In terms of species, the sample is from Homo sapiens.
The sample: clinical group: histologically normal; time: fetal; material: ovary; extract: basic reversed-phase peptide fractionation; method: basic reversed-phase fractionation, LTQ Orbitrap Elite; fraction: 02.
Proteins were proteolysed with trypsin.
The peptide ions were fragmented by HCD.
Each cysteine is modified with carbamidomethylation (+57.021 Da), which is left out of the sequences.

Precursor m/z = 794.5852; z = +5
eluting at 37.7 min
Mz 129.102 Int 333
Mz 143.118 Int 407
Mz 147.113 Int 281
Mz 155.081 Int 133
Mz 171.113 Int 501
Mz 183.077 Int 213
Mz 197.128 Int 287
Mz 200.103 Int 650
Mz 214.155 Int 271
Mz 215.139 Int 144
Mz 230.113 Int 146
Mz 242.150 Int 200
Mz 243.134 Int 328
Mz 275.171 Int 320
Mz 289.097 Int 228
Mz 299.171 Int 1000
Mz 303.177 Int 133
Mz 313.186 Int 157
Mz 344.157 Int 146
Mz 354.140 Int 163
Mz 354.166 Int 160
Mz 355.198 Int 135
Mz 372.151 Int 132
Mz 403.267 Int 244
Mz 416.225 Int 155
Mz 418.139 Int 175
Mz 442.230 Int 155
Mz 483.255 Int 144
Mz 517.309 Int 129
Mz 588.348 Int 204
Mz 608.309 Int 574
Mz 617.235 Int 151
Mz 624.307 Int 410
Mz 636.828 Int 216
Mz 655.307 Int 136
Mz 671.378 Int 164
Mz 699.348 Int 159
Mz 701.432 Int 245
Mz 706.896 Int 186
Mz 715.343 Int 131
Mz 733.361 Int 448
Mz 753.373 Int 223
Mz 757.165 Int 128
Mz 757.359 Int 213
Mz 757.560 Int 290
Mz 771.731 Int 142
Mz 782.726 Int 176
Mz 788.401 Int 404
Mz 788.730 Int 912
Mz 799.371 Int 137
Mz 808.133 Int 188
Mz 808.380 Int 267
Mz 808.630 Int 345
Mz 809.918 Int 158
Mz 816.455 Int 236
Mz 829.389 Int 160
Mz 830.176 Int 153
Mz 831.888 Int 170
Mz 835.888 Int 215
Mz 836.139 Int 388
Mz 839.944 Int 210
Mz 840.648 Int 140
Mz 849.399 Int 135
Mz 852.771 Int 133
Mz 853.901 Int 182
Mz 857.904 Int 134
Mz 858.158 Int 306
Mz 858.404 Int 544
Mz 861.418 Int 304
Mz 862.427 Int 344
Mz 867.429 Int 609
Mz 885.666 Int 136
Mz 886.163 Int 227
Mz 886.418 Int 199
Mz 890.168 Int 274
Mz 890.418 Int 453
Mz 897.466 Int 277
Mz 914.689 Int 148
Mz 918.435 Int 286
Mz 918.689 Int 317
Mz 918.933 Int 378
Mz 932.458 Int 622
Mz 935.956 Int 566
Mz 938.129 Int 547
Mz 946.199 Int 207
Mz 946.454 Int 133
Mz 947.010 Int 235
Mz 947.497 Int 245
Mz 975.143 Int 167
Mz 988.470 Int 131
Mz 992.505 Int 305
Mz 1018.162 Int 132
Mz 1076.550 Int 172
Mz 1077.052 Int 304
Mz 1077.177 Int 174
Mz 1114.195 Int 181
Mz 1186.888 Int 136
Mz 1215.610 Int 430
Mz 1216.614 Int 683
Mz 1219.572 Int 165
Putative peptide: VAQLEAQCQEPCKDTVQIHDITGKDCQDIANKGAK (99%)
Explained intensity: 28%
Cleavages seen: 17 of 34
Protein match: Fibrinogen gamma chain (FGG, P02679)
Residues: 154-188
Taxon: Homo sapiens
Order taken from the database: V1-A2, L4-Q7, C8-E10, P11-Q17, T22-K24, D25-Q27, G33-A34
Assignments: 147.113: y1, 275.171: y3, 403.267: y4, 517.309: y5, 588.348: y6, 701.432: y7, 816.455: y8, 1219.572: y11, 753.373: y14^2, 809.918: y15^2, 867.429: y16^2, 935.956: y17^2, 624.307: y17^3, 992.505: y18^2, 938.129: y25^3, 1077.177: y28^3, 171.113: b2, 299.171: b3, 129.102: y1-H2O, 143.118: a2, 313.186: internal AQL, 418.139: internal CQE, 442.230: internal AQLE